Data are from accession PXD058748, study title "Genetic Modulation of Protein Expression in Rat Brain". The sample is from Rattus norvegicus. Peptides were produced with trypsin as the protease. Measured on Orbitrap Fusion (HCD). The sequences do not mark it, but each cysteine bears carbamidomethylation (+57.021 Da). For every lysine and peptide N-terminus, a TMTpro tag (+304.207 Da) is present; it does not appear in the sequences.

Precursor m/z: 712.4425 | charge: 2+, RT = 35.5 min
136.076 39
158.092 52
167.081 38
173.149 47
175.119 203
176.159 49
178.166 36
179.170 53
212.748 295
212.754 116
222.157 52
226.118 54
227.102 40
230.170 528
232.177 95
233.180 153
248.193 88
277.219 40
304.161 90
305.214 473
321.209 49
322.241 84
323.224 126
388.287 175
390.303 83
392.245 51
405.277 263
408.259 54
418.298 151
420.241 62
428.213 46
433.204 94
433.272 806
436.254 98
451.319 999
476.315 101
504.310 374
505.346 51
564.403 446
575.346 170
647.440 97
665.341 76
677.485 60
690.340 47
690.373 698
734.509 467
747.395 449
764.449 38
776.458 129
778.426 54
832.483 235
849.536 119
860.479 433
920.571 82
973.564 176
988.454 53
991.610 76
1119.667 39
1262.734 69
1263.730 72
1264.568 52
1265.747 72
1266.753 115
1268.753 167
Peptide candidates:
1. QAADGIIK | near certain, 99%
Elemental formula: C51[13C]14H112N12[15N]4O18
Calculated monoisotopic mass: 1422.8692 Da
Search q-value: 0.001
Protein's organism: Rattus norvegicus
Neutral mass: 1422.870 Da
Peak annotations:
136.076 39 n/a
158.092 52 n/a
167.081 38 n/a
173.149 47 n/a
175.119 203 n/a
176.159 49 n/a
178.166 36 n/a
179.170 53 n/a
212.748 295 n/a
212.754 116 n/a
222.157 52 n/a
226.118 54 n/a
227.102 40 n/a
230.170 528 n/a
232.177 95 n/a
233.180 153 n/a
248.193 88 n/a
277.219 40 n/a
304.161 90 n/a
305.214 473 intact tag
321.209 49 n/a
322.241 84 n/a
323.224 126 n/a
388.287 175 n/a
390.303 83 n/a
392.245 51 n/a
405.277 263 a(1)
408.259 54 n/a
418.298 151 n/a
420.241 62 n/a
428.213 46 n/a
433.204 94 n/a
433.272 806 b(1)
436.254 98 n/a
451.319 999 y(1)
476.315 101 a(2)
504.310 374 b(2)
505.346 51 n/a
564.403 446 y(2)
575.346 170 b(3)
647.440 97 n/a
665.341 76 n/a
677.485 60 y(3)
690.340 47 n/a
690.373 698 b(4)
734.509 467 y(4)
747.395 449 b(5)
764.449 38 n/a
776.458 129 n/a
778.426 54 n/a
832.483 235 a(6)
849.536 119 y(5)
860.479 433 b(6)
920.571 82 y(6)
973.564 176 b(7)
988.454 53 n/a
991.610 76 y(7)
1119.667 39 n/a
1262.734 69 n/a
1263.730 72 n/a
1264.568 52 n/a
1265.747 72 n/a
1266.753 115 n/a
1268.753 167 n/a